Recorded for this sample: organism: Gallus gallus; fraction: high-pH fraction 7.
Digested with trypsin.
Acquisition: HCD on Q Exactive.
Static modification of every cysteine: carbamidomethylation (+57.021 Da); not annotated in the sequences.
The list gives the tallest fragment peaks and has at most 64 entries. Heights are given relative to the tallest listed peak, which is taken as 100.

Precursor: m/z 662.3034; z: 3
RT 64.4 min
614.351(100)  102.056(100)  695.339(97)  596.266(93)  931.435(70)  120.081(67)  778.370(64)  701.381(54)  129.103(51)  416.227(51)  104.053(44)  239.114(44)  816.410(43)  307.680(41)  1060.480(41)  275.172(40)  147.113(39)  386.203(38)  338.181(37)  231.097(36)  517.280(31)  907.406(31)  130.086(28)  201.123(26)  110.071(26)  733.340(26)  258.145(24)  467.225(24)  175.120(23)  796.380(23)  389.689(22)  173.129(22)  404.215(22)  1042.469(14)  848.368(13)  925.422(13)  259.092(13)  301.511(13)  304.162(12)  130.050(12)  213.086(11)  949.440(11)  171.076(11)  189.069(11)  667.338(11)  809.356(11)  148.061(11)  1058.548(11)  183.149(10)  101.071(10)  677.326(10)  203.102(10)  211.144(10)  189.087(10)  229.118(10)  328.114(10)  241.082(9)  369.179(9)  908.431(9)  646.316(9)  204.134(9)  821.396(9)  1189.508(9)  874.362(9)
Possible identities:
  THVEEVTEEDDSPIEQK [99%]
Modifications: none
Chemical formula: C82H129N21O36
Precursor error: -1.3 ppm
Explained intensity: 76%
Bonds covered: 14 of 16
Precursor neutral mass: 1983.888 Da
Stretches of unproven order: T1-H2, P13-I14
Peak annotations:
- 101.07: Q immonium
- 102.06: E immonium
- 110.07: H immonium
- 129.10: y1-H2O+
- 130.09: y1-NH3+
- 147.11: y1+
- 173.13: VT-CO internal
- 183.15: PI-CO internal
- 201.12: VT internal
- 203.10: TE-CO internal
- 211.14: PI internal
- 213.09: TE-H2O internal
- 229.12: VE internal
- 231.10: TE internal
- 239.11: b2+
- 241.08: EE-H2O internal
- 258.15: y2-NH3+
- 259.09: EE internal
- 275.17: y2+
- 307.68: y5++
- 338.18: b3+
- 386.20: y3-H2O+
- 389.69: b7-H2O++
- 404.22: y3+
- 467.23: b4+
- 596.27: b5+
- 614.35: y5+
- 667.34: a6+
- 677.33: b6-H2O+
- 695.34: b6+
- 701.38: y6+
- 778.37: b7-H2O+
- 796.38: b7+
- 816.41: y7+
- 907.41: b8-H2O+
- 925.42: b8+
- 931.44: y8+
- 1042.47: y9-H2O+
- 1060.48: y9+